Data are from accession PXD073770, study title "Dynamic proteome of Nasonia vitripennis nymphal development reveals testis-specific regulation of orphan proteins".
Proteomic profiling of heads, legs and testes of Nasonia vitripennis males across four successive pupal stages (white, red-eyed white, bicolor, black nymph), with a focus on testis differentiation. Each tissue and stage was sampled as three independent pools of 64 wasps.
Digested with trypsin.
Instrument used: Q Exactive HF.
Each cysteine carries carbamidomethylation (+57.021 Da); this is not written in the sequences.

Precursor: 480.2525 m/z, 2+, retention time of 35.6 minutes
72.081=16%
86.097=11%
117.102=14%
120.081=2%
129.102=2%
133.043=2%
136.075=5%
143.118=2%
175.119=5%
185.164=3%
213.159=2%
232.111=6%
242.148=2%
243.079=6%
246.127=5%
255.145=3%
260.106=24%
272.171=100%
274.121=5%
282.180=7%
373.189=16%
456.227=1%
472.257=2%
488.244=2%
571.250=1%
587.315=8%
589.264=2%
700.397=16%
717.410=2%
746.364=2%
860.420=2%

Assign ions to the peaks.
175.119 y_1 +R, 272.171 y_2 +P, 488.244 y_4 +TD, 587.315 y_5 +V, 700.397 y_6 +L, 860.420 y_7 +C, 260.106 b_2 +VC, 373.189 b_3 +L, 472.257 b_4 +V, 255.145 y_2-NH3, 232.111 a_2, 185.164 LV-CO internal, 213.159 LV internal, 246.127 CL-CO internal, 274.121 CL internal, 72.081 imm. V, 86.097 imm. L/I, 133.043 imm. C(cam)

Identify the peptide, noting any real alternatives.
VCLVTDPR - high, 99%

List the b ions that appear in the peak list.
b2, b3 and b4.

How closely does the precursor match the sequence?
The calculated value is m/z 480.2526, and the resulting error is -0.2 ppm.

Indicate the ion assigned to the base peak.
That peak, m/z 272.171, is y_2: the last 2 residues (PR), charge 1+.